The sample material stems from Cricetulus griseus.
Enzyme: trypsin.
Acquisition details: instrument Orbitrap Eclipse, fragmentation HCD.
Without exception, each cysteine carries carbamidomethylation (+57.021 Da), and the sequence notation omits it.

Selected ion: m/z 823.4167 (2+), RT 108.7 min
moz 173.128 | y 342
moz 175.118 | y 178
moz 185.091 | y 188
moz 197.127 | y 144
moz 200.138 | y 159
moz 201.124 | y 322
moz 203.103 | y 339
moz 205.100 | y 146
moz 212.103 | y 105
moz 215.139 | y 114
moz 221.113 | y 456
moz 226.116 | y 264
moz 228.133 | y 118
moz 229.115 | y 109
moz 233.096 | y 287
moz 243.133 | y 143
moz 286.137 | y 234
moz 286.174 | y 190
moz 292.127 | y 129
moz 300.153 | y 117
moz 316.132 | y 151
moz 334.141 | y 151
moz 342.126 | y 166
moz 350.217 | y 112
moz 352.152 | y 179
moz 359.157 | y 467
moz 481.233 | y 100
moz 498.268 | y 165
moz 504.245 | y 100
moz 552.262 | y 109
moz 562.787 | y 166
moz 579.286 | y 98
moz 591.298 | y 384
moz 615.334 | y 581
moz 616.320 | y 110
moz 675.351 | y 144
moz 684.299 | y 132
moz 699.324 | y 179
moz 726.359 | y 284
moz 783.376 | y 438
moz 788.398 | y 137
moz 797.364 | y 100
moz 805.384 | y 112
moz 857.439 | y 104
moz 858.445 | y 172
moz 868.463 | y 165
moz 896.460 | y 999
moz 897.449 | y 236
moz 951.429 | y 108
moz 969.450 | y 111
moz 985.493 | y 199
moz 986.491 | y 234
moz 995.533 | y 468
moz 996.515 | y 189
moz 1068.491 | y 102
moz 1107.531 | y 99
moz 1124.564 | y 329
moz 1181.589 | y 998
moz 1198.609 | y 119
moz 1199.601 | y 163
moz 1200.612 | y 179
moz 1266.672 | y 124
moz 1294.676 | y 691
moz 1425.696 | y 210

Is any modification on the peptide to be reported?
No, nothing to report.

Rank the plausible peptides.
VIHDNFGIVEGLMTT
ID confidence: probable, 90%
Not ruled out: VIHNDFGIVEGLMTT (unlikely, 10%)
These differ by one swap of neighbours.

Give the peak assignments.
* 201.124 = int VE-CO
* 203.103 = y2-H2O
* 205.100 = int MT-CO
* 221.113 = y2
* 229.115 = int VE
* 233.096 = int MT
* 286.137 = int VEG
* 300.153 = int EGL
* 334.141 = y3-H2O
* 350.217 = b3
* 352.152 = y3
* 498.268 = b9²⁺
* 504.245 = y5-H2O
* 562.787 = b10²⁺
* 579.286 = b5
* 591.298 = b11²⁺
* 726.359 = b6
* 783.376 = b7
* 868.463 = a8
* 896.460 = b8
* 995.533 = b9
* 1107.531 = b10-NH3
* 1124.564 = b10
* 1181.589 = b11
* 1266.672 = a12
* 1294.676 = b12

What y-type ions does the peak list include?
y2 and y3.

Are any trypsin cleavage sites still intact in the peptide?
There are none.

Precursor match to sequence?
Calculated m/z: 823.4163; error: +0.4 ppm.